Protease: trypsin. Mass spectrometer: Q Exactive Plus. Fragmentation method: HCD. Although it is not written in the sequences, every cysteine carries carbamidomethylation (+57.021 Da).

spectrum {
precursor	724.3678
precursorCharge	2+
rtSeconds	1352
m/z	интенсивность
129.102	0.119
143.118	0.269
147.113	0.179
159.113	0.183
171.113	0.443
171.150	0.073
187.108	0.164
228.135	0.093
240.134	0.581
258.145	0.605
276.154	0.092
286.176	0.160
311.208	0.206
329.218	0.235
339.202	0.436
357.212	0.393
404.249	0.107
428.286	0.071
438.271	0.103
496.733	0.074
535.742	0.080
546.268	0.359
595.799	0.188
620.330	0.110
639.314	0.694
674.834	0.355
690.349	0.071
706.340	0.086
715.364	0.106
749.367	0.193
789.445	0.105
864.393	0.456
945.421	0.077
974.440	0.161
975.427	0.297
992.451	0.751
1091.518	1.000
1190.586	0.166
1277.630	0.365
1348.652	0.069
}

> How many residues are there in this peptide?
Peptide length = 13 residues.

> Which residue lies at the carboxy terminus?
Lysine, i.e. K.

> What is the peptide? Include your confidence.
VASVVQDESEKEK 99%

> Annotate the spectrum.
m/z 1091.518: y9
m/z 992.451: y8
m/z 639.314: y11++
m/z 258.145: b3
m/z 240.134: b3-H2O
m/z 864.393: y7
m/z 171.113: b2
m/z 339.202: b4-H2O
m/z 357.212: b4
m/z 1277.630: y11
m/z 546.268: y9++
m/z 674.834: y12++
m/z 975.427: y8-NH3
m/z 143.118: a2
m/z 329.218: a4
m/z 749.367: y6
m/z 595.799: y10++
m/z 159.113: SV-CO internal
m/z 147.113: y1
m/z 1190.586: y10
m/z 187.108: SV internal
m/z 974.440: y8-H2O
m/z 286.176: SVV internal
m/z 129.102: y1-H2O
m/z 620.330: y5
m/z 404.249: y3
m/z 715.364: p-H2O++
m/z 438.271: b5-H2O
m/z 228.135: VQ internal
m/z 276.154: y2
m/z 496.733: y8++
m/z 1348.652: y12

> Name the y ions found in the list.
y1, y2, y3, y5, y6, y7, y8, y9, y10, y11 and y12.

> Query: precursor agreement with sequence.
Theoretical m/z = 724.3674, thus error = +0.6 ppm.